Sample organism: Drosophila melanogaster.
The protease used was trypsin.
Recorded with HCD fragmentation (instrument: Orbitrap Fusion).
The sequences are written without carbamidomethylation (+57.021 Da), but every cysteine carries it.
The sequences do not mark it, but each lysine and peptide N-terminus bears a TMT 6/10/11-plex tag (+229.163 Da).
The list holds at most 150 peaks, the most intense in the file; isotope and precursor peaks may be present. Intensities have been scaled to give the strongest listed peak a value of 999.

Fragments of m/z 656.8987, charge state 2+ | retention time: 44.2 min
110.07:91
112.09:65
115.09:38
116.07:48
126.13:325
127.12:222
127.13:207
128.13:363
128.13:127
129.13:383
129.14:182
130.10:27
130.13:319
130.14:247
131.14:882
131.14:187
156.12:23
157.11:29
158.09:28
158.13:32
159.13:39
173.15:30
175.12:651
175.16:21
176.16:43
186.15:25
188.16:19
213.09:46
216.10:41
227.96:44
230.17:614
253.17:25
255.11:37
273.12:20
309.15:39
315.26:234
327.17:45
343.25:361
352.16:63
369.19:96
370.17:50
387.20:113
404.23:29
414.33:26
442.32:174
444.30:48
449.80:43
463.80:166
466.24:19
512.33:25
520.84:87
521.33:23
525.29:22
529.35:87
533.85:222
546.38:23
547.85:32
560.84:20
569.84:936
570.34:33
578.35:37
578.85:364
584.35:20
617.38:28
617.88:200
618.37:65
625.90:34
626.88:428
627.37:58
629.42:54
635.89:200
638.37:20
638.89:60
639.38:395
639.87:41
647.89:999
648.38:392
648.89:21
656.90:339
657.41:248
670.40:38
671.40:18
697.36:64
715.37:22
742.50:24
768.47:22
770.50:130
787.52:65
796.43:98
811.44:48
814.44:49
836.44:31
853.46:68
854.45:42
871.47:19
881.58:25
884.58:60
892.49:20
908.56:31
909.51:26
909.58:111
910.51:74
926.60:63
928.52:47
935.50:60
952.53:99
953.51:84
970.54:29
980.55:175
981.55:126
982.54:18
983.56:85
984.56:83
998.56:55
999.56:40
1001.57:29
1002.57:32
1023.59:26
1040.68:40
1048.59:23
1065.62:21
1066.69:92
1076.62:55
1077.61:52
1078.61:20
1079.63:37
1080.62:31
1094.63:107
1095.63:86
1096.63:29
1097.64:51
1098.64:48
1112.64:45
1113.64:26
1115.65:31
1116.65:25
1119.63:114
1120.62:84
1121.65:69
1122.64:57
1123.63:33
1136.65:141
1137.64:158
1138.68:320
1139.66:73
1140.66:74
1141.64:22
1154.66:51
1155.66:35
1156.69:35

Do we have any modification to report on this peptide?
Nope.

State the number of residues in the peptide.
The peptide is 9 residues long.

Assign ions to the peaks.
175.12 = y1 +R; 387.20 = y3 +PD; 871.47 = y7; 970.54 = y8 +V; 343.25 = b1 +I; 442.32 = b2 +V; 529.35 = b3 +S; 770.50 = b5 +QI; 926.60 = b6 +R; 463.80 = b6^2; 512.33 = b7^2 +P; 1138.68 = b8 +D; 569.84 = b8^2; 157.11 = y1-H2O; 158.09 = y1-NH3; 273.12 = y2-NH3; 369.19 = y3-H2O; 370.17 = y3-NH3; 525.29 = y4-H2O; 638.37 = y5-H2O; 853.46 = y7-H2O; 854.45 = y7-NH3; 952.53 = y8-H2O; 953.51 = y8-NH3; 909.58 = b6-NH3; 1121.65 = b8-NH3; 560.84 = b8-H2O^2; 315.26 = a1; 414.33 = a2; 742.50 = a5; 647.89 = p-H2O^2; 648.38 = p-NH3^2; 656.90 = p^2; 213.09 = internal PD; 216.10 = internal SQ; 112.09 = immonium R-NH3; 230.17 = intact tag; 126.13 = tag reporter; 127.12 = tag reporter; 127.13 = tag reporter; 128.13 = tag reporter; 128.13 = tag reporter; 129.13 = tag reporter; 129.14 = tag reporter; 130.13 = tag reporter; 130.14 = tag reporter; 131.14 = tag reporter; 131.14 = tag reporter; 570.34 = b8^2+i; 648.89 = p-NH3^2+i

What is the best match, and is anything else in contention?
IVSQIRPDR
Conf.: 98%

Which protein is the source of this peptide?
ATP-dependent RNA helicase p62 (Rm62, P19109), residues 452 to 460; it is shared, with other genes numbering 1.